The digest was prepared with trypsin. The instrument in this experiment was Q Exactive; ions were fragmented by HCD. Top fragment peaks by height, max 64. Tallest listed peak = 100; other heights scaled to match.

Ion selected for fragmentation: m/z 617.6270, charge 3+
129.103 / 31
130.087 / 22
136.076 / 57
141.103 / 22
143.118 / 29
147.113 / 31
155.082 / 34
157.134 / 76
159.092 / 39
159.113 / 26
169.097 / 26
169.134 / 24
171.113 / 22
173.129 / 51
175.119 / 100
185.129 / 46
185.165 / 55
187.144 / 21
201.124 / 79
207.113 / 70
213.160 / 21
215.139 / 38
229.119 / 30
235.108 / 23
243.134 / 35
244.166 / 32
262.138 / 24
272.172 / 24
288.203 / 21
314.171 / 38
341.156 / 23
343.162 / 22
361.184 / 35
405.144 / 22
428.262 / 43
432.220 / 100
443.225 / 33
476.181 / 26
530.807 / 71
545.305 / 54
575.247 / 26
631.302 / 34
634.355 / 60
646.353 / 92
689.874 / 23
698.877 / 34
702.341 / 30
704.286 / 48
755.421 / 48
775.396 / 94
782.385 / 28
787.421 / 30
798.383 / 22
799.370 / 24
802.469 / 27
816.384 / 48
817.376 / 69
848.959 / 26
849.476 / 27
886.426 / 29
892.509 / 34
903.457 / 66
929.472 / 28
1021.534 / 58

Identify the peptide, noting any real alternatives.
M[+15.9949]EQAVELMQETLAADR (secure)

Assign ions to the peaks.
[(175.119, "y1"), (361.184, "y3"), (432.220, "y4"), (545.305, "y5"), (646.353, "y6"), (775.396, "y7"), (903.457, "y8"), (405.144, "b3"), (476.181, "b4"), (575.247, "b5"), (704.286, "b6"), (817.376, "b7"), (886.426, "y8-NH3"), (443.225, "y8-H2O++"), (799.370, "b7-H2O")]

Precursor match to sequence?
With a calculated m/z of 617.6256, the error comes to +2.3 ppm.

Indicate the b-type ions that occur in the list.
b3, b4, b5, b6 and b7.